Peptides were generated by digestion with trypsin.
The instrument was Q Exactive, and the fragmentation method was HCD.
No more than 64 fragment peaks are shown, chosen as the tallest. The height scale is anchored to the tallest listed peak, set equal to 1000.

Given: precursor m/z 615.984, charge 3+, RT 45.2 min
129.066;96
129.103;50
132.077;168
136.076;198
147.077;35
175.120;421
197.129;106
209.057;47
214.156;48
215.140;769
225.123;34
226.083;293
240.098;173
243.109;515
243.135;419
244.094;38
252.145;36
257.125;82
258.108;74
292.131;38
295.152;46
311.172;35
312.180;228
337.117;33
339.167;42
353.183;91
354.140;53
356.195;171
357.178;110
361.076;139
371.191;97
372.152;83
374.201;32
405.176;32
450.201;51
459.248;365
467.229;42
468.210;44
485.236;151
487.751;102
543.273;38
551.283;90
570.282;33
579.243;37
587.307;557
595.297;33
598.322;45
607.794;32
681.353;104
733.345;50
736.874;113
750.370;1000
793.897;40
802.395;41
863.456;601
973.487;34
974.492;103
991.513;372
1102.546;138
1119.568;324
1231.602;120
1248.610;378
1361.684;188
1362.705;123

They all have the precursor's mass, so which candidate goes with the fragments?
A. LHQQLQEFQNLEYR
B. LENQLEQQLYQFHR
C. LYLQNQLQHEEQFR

The answer is LENQLEQQLYQFHR, option B. Counting the matched b and y ions gives 3 for A, 14 for B and 2 for C.

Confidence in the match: 99%
Peak labels:
y5: 750.370
a2: 215.140
y6: 863.456
y4: 587.307
internal NQ: 243.109
y1: 175.120
b2: 243.135
y9: 1248.610
y7: 991.513
y3: 459.248
y8: 1119.568
internal EN-H2O: 226.083
y2: 312.180
imm(Y): 136.076
internal EQ-H2O: 240.098
internal NQL: 356.195
b4: 485.236
y8-NH3: 1102.546
y11-NH3(2+): 736.874
b3: 357.178
y10(2+): 681.353
y7-NH3: 974.492
y7-NH3(2+): 487.751
internal QLE: 371.191
internal QLE-H2O: 353.183
internal ENQ: 372.152
internal QQ: 257.125
internal EQ: 258.108
internal ENQ-H2O: 354.140
y5-NH3: 733.345
y2-NH3: 295.152
b5: 598.322
b4-NH3: 468.210
b3-H2O: 339.167
b4-H2O: 467.229
y12-NH3(2+): 793.897
internal YQ: 292.131
internal EN: 244.094
b2-H2O: 225.123
y4-NH3: 570.282